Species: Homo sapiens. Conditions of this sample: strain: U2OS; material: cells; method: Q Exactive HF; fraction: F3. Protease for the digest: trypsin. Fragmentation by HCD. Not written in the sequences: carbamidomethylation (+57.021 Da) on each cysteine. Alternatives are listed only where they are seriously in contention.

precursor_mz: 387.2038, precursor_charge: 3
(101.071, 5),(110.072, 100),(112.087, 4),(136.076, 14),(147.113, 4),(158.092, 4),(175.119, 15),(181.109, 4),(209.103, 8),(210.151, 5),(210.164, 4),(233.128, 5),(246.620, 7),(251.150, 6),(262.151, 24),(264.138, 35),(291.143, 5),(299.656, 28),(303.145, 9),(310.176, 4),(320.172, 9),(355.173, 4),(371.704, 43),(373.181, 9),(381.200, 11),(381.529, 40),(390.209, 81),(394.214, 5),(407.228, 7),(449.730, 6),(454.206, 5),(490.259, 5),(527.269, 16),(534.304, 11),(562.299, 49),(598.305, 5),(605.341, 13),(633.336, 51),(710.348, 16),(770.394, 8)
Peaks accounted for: 175.119: y1 +R, 262.151: y2 +S, 390.209: y3 +Q, 527.269: y4 +H, 264.138: y4++, 598.305: y5 +A, 299.656: y5++, 320.172: b2 +YR, 562.299: b4 +LE, 633.336: b5 +A, 770.394: b6 +H, 449.730: b7++ +Q, 158.092: y1-NH3, 373.181: y3-NH3, 291.143: y5-NH3++, 355.173: y6-H2O++, 490.259: y8-NH3++, 303.145: b2-NH3, 534.304: a4, 605.341: a5, 381.200: precursor-H2O+++, 381.529: precursor-NH3+++, 181.109: int AH-CO, 209.103: int AH, 101.071: imm. Q, 110.072: imm. H, 112.087: imm. R-NH3, 136.076: imm. Y
Leading candidate: YRLEAHQSR
Confidence in the match: 0.99
PTMs: none | Calculated monoisotopic mass: 1158.5894 Da | Cleavages seen: 6 of 8 | Species: Homo sapiens | Neutral mass: 1158.590 Da | Order not shown by the fragments: Y1-R2, L3-E4